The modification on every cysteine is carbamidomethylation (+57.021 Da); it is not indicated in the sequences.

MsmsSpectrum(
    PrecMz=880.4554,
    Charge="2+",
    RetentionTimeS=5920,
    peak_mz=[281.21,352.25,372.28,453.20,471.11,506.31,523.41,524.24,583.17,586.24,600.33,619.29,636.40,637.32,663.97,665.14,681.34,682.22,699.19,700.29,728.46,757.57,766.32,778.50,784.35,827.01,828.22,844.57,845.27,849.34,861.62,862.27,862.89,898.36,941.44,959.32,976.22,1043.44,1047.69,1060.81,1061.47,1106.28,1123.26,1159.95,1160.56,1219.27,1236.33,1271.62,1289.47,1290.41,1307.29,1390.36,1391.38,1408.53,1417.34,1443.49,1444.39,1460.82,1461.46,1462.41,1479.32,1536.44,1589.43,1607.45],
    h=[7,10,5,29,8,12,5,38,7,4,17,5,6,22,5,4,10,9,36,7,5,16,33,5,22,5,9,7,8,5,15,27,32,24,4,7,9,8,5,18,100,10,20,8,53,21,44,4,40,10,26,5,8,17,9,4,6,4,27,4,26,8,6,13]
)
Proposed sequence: DINQEVYNFLATAGAK(+6) [high]
Calculated mass: 1758.8884 Da
Mass error: +4.5 ppm
Matched intensity: 76%
Cleavages seen: 14 of 15
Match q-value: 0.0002
Protein: Aconitate hydratase, mitochondrial (Aco2, Q99KI0)
Position in protein: 145-160
Measured neutral mass: 1758.896 Da
What each peak is: 281.21 y3, 352.25 y4, 453.20 y5, 471.11 b4, 506.31 y6-H2O, 524.24 y6, 583.17 b5-NH3, 600.33 b5, 619.29 y7-H2O, 636.40 y12-H2O²⁺, 637.32 y7, 681.34 b6-H2O, 699.19 b6, 700.29 b6 iso1, 766.32 y14²⁺, 784.35 y8, 845.27 b7-NH3, 862.27 b7, 898.36 y9, 959.32 b8-NH3, 976.22 b8, 1043.44 y10-H2O, 1061.47 y10, 1106.28 b9-NH3, 1123.26 b9, 1160.56 y11, 1236.33 b10, 1271.62 y12-H2O, 1289.47 y12, 1290.41 y12 iso1, 1307.29 b11, 1390.36 b12-H2O, 1391.38 b12-NH3, 1408.53 b12, 1417.34 y13, 1461.46 b13-H2O, 1536.44 b14, 1607.45 b15

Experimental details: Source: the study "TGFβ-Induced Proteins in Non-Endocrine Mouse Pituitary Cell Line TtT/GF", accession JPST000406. organism=Mus musculus. The proteins had been digested by trypsin. What were the spectra measured on? LTQ Orbitrap. The fragment scans are low resolution (about ±0.5 m/z).